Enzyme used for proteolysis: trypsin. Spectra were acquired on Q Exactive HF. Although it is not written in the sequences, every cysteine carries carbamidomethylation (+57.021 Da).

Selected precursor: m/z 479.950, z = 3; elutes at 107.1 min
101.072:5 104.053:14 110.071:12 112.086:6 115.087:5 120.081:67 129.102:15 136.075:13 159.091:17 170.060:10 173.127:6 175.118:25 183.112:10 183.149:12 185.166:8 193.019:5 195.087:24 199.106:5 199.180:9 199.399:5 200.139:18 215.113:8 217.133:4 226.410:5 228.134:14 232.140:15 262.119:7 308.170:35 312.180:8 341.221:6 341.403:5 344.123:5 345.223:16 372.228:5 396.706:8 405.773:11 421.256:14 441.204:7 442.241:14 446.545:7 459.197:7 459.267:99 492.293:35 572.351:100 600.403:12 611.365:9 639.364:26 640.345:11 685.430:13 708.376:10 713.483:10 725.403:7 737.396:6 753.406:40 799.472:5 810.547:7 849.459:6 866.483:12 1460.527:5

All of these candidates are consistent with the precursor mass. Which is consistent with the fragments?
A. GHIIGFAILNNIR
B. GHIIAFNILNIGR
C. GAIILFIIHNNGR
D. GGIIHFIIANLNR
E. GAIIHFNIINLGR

GHIIAFNILNIGR, option B. The b and y ion matches total 4 for A, 14 for B, 2 for C, 3 for D and 11 for E.

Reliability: near certain
Ions assigned:
mz,ion
110.07,imm. H
112.09,imm. R-NH3
120.08,imm. F
175.12,y1
195.09,b2
200.14,internal NI-CO
215.11,y2-NH3
228.13,internal NI
232.14,y2
262.12,internal FN
308.17,b3
345.22,y3
421.26,b4
442.24,y4-NH3
459.27,y4
492.29,b5
572.35,y5
611.37,a6
639.36,b6
685.43,y6
725.40,a7
753.41,b7
799.47,y7
849.46,b8-NH3
866.48,b8